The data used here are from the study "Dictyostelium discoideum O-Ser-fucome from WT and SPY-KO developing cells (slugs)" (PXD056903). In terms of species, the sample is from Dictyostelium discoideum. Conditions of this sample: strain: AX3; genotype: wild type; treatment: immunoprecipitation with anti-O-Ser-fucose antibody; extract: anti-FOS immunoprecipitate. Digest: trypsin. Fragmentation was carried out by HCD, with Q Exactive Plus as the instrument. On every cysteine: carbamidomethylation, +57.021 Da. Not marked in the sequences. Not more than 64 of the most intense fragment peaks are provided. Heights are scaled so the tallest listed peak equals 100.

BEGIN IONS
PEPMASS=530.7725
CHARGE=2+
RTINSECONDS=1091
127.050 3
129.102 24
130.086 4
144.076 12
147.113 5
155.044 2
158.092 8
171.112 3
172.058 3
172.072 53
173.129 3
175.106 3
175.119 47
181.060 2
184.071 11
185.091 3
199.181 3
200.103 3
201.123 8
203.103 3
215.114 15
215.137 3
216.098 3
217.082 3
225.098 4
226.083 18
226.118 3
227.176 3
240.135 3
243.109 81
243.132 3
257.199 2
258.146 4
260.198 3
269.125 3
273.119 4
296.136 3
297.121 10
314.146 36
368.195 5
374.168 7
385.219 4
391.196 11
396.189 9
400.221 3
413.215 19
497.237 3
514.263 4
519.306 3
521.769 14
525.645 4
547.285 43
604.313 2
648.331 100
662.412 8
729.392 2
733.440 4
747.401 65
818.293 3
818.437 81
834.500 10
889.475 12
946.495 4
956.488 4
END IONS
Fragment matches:
175.119 → y1
391.196 → y3
547.285 → y5
648.331 → y6
747.401 → y7
818.437 → y8
889.475 → y9
946.495 → y10
172.072 → b2
243.109 → b3
314.146 → b4
413.215 → b5
514.263 → b6
158.092 → y1-17
273.119 → y2-17
374.168 → y3-17
729.392 → y7-18
155.044 → b2-17
225.098 → b3-18
226.083 → b3-17
296.136 → b4-18
297.121 → b4-17
396.189 → b5-17
497.237 → b6-17
144.076 → a2
215.114 → a3
385.219 → a5
521.769 → p-18^2
171.112 → internal-AV
173.129 → internal-VT-28
200.103 → internal-GAA
201.123 → internal-VT
217.082 → internal-TD
240.135 → internal-VTG-18
258.146 → internal-VTG
Rank 1: NGAAVTGVTDR
Reliability: confident
Formula: C42H73N15O17
Calculated monoisotopic mass: 1059.5309 Da
Precursor error: -0.4 ppm
Intensity explained: 84%
Cleavages seen: 8 of 10
Taxon: Dictyostelium discoideum